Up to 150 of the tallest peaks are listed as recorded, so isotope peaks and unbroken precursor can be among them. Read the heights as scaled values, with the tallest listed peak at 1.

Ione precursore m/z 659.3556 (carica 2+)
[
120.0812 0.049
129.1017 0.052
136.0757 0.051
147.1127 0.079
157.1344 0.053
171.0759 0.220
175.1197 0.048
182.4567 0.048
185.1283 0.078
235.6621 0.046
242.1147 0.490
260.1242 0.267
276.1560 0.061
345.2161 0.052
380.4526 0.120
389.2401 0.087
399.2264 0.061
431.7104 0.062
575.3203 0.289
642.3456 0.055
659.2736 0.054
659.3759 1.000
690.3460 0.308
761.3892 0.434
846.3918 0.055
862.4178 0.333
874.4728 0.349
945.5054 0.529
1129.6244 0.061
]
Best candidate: TSALAIAN(deam)WLEK
Assignment confidence: almost certain, 99%
PTMs: deamidation on N8
Elemental formula: C60H96N14O19
Calculated monoisotopic mass: 1316.6976 Da
Share of listed intensity explained: 62%
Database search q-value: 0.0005
From protein: cystathionine gamma-lyase (LOC113502164, A0A7E5WG34)
Protein positions: 266-277
Neutral mass: 1316.697 Da
Interpreted peaks: 129.1017 y1-H2O, 147.1127 y1, 157.1344 internal AL-CO, 171.0759 b2-H2O, 185.1283 internal AL, 242.1147 b3-H2O, 260.1242 b3, 276.1560 y2, 389.2401 y3, 575.3203 y4, 690.3460 y5, 761.3892 y6, 874.4728 y7, 945.5054 y8, 1129.6244 y10

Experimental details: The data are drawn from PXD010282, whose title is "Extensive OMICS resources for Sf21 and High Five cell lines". The study's record names Spodoptera frugiperda and Trichoplusia ni. Sample conditions: strain: High Five; material: cells; extract: tryptic peptides, high pH reversed-phase prefractionated; method: MaxQuant Andromeda peak list, HCD FTMS. The peptides result from digestion with trypsin. Note that fragments of known charge are reported as if singly charged.